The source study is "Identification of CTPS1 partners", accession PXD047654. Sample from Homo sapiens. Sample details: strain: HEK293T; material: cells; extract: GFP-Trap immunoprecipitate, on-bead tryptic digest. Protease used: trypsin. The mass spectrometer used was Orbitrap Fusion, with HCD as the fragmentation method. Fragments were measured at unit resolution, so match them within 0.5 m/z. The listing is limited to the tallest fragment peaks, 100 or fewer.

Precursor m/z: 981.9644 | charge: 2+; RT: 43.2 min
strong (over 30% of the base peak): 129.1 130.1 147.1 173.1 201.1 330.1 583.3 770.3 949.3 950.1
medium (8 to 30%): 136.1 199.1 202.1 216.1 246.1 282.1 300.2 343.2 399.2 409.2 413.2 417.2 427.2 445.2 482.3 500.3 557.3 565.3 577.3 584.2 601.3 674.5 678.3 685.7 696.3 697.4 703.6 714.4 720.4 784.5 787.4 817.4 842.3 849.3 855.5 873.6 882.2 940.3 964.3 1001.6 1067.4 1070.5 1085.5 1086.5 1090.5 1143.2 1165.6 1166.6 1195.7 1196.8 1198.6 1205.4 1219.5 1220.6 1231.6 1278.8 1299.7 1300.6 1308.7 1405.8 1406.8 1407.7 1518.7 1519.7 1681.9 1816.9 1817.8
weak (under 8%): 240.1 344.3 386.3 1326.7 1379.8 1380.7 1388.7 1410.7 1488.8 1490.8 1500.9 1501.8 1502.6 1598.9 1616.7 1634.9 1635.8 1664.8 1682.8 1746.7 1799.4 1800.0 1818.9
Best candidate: SLESTTLTEKEGEIYC(+31.99)K
Probability: 0.90
Precursor error: +0.1 ppm
Share of listed intensity explained: 38%
Backbone bonds with an ion: 11 of 16
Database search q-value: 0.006
Protein match: Cysteine and glycine-rich protein 2 (CSRP2, Q16527)
Protein positions: 152-168
Organism: Homo sapiens
Observed mass: 1961.914 Da
Order not shown by the fragments: S1-L2, T5-L7, T8-E9, G12-E13
Peak labels: 147.1 (y1+), 282.1 (y2+), 445.2 (y3+), 1001.6 (y8+), 1231.6 (y10+), 817.4 (y14++), 882.2 (y15++), 201.1 (b2+), 330.1 (b3+), 417.2 (b4+), 1090.5 (b10+), 1219.5 (b11+), 1405.8 (b13+), 1518.7 (b14+), 1681.9 (b15+), 1816.9 (b16+), 129.1 (y1-H2O+), 427.2 (y3-H2O+), 1326.7 (y11-H2O+), 1616.7 (y14-NH3+), 399.2 (b4-H2O+), 601.3 (b6-H2O+), 1388.7 (b13-NH3+), 1500.9 (b14-H2O+), 1664.8 (b15-NH3+), 173.1 (a2+), 1490.8 (a14+), 714.4 (b7-H2O+ or y12-H2O++), 136.1 (imm Y), 1220.6 (b11+ isotope), 1406.8 (b13+ isotope), 1519.7 (b14+ isotope), 1682.8 (b15+ isotope), 1817.8 (b16+ isotope)